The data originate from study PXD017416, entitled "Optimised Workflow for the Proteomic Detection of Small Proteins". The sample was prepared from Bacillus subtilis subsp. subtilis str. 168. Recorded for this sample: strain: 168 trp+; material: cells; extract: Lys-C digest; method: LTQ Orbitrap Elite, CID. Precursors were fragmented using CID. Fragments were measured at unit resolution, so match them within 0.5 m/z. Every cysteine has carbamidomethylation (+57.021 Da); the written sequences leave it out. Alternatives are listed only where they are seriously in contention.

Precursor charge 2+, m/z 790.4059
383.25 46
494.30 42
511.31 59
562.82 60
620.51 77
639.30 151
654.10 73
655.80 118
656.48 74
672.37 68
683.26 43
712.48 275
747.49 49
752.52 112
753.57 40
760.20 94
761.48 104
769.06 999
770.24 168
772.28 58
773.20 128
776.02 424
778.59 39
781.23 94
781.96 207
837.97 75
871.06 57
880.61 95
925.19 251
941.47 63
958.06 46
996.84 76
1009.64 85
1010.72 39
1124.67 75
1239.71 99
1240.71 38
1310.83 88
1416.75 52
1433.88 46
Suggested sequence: (carb)-LLADDEQLQQHVK (prob. 90%)
Modifications: carbamylation on the N-terminus; Calculated mass: 1578.8002 Da; Explained intensity: 38%; Protein match: Chromosomal replication initiator protein DnaA (dnaA, P05648); Position in protein: 427-439; Neutral mass: 1578.797 Da
Fragment assignments: y3 = 383.25, y4-NH3 = 494.30, y4 = 511.31, y9++ = 562.82, y10++ = 620.51, y5 = 639.30, y11++ = 655.80, a6 = 672.37, y12++ = 712.48, y6 = 752.52, y6 iso1 = 753.57, precursor-H2O++ = 781.23, y7 = 880.61, b8 = 941.47, y8 = 1009.64, y8 iso1 = 1010.72, y9 = 1124.67, y10 = 1239.71, y10 iso1 = 1240.71, y11 = 1310.83, b12-NH3 = 1416.75, b12 = 1433.88